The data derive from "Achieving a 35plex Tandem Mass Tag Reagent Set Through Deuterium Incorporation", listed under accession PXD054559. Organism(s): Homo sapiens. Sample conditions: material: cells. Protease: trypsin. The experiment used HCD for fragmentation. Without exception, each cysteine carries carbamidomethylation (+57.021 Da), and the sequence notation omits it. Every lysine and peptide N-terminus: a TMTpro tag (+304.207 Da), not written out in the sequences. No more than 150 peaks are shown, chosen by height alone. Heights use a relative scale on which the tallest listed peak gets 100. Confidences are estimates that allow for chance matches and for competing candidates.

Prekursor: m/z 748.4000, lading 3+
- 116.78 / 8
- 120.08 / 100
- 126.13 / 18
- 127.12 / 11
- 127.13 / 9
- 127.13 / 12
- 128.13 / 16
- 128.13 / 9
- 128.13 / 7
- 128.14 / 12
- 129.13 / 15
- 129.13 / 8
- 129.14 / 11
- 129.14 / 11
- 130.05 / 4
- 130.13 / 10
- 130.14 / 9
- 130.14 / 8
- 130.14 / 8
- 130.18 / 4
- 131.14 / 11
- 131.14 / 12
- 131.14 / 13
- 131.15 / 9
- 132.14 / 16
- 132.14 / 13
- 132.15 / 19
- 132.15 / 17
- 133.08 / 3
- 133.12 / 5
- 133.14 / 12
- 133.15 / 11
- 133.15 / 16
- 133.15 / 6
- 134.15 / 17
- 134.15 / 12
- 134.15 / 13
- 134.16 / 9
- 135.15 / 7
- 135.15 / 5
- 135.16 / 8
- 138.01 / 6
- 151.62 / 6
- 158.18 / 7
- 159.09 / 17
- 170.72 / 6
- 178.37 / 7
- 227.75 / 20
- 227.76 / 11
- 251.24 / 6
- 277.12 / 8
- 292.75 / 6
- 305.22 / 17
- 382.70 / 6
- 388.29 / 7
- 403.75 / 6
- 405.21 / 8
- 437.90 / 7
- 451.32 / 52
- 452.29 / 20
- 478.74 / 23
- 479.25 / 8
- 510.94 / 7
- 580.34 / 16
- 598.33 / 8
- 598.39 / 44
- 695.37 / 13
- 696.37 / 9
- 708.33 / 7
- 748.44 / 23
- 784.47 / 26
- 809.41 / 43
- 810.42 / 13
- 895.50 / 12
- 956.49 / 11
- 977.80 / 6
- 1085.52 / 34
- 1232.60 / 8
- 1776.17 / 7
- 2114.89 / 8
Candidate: FQDNFEFVQWFK
ID confidence: almost certain, 99%
Mods: only the fixed ones; Formula: C97[13C]14H153N19[15N]4O26; Calculated monoisotopic mass: 2242.1708 Da; Precursor mass error: +3.3 ppm; Backbone bonds with an ion: 10 of 11; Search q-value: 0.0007; Protein: Microtubule-associated protein RP/EB family member 1 (MAPRE1, Q15691); Measured neutral mass: 2242.178 Da; Stretches of unproven order: V8-Q9
Peak identities: 120.08: imm. F, 126.13: reporter ion, 127.12: reporter ion, 127.13: reporter ion, 127.13: reporter ion, 128.13: reporter ion, 128.13: reporter ion, 128.13: reporter ion, 128.14: reporter ion, 129.13: reporter ion, 129.13: reporter ion, 129.14: reporter ion, 129.14: reporter ion, 130.13: reporter ion, 130.14: reporter ion, 130.14: reporter ion, 130.14: reporter ion, 131.14: reporter ion, 131.14: reporter ion, 131.14: reporter ion, 131.15: reporter ion, 132.14: reporter ion, 132.14: reporter ion, 132.15: reporter ion, 132.15: reporter ion, 133.14: reporter ion, 133.15: reporter ion, 133.15: reporter ion, 133.15: reporter ion, 134.15: reporter ion, 134.15: reporter ion, 134.15: reporter ion, 134.16: reporter ion, 135.15: reporter ion, 135.15: reporter ion, 135.16: reporter ion, 159.09: imm. W, 277.12: FE internal, 305.22: tag ion, 451.32: y1, 452.29: b1, 580.34: b2, 598.39: y2, 695.37: b3, 696.37: b3 iso1, 784.47: y3, 809.41: b4, 810.42: b4 iso1, 895.50: y4-NH3, 956.49: b5, 1085.52: b6, 1232.60: b7